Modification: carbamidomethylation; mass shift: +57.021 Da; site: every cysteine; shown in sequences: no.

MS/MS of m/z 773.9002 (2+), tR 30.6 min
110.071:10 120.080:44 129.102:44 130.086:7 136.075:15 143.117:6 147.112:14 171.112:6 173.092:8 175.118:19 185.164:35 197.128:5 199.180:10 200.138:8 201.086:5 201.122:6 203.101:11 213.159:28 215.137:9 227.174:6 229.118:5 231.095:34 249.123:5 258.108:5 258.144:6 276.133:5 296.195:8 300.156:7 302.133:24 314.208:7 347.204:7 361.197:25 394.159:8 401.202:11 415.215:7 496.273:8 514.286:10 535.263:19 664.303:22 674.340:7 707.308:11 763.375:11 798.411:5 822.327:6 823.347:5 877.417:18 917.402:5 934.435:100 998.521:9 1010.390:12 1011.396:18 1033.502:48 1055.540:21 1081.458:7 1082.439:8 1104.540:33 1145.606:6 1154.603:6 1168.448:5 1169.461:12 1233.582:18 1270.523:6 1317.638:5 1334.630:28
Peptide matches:
  VLTEAVGNVEGMTAR [confident, 99%]
Molecular formula: C64H111N19O23S
Precursor mass error: +2.4 ppm
Matched intensity: 61%
Cleavages seen: 11 of 14
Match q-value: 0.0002
Precursor neutral mass: 1545.786 Da
Order not shown by the fragments: V1-L2, G11-M12, T13-A14
Peak assignments: 143.117 [internal AV-CO]; 171.112 [internal AV]; 173.092 [internal TA]; 175.118 [y1]; 185.164 [a2]; 197.128 [internal LT-H2O]; 201.086 [internal EA]; 201.122 [internal VE-CO]; 203.101 [internal TE-CO]; 213.159 [b2]; 215.137 [internal LT]; 229.118 [internal VE]; 231.095 [internal TE]; 296.195 [b3-H2O]; 300.156 [internal EAV]; 302.133 [internal TEA]; 314.208 [b3]; 347.204 [y3]; 401.202 [internal TEAV]; 415.215 [internal LTEA]; 496.273 [b5-H2O]; 514.286 [b5]; 535.263 [y5]; 664.303 [y6]; 763.375 [y7]; 877.417 [y8]; 917.402 [y9-NH3]; 934.435 [y9]; 1033.502 [y10]; 1104.540 [y11]; 1233.582 [y12]; 1334.630 [y13]

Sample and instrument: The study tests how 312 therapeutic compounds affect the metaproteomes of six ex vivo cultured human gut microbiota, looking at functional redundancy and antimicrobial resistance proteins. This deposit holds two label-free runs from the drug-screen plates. Recorded for this sample: organism: human gut metagenome; material: feces (ex vivo cultured gut microbiota). Digestion was done with trypsin. For these measurements the instrument was Orbitrap Exploris 480 and fragmentation was done by HCD.